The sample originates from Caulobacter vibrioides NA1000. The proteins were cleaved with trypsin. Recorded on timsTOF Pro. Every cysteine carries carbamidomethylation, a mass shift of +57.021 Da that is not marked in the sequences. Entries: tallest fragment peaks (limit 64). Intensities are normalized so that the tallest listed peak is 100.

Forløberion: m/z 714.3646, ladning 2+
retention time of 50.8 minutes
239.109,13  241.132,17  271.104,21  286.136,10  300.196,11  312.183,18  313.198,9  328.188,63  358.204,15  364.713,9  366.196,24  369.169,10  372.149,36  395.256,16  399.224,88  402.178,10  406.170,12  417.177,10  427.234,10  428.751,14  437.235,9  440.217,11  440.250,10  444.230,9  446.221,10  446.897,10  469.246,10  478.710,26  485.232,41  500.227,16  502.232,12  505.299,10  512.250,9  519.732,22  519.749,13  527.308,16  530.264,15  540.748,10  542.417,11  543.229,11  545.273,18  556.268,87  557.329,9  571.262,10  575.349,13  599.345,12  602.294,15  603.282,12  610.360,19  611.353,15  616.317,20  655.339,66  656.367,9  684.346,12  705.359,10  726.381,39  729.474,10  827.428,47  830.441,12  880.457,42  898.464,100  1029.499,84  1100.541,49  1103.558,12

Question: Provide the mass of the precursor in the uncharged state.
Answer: Mass (neutral) 1426.715 Da, computed as (m/z − 1.00728) × 2.

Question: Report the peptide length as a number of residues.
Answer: Peptide length = 14 residues.

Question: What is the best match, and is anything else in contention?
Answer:
  DVIAMATAVALTHD | 99%

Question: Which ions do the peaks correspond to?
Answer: y9 = 898.464, b4 = 399.224, y5 = 556.268, y10 = 1029.499, y6 = 655.339, b3 = 328.188, y11 = 1100.541, y8 = 827.428, y9-H2O = 880.457, y4 = 485.232, y7 = 726.381, y3 = 372.149, y2 = 271.104, b5 = 530.264, b7-H2O = 684.346, a3 = 300.196, precursor-H2O++ = 705.359, b5-H2O = 512.250

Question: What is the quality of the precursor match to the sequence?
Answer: The m/z should be 714.3636 in theory, so the error is +1.4 ppm.

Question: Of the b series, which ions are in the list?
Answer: b3, b4 and b5.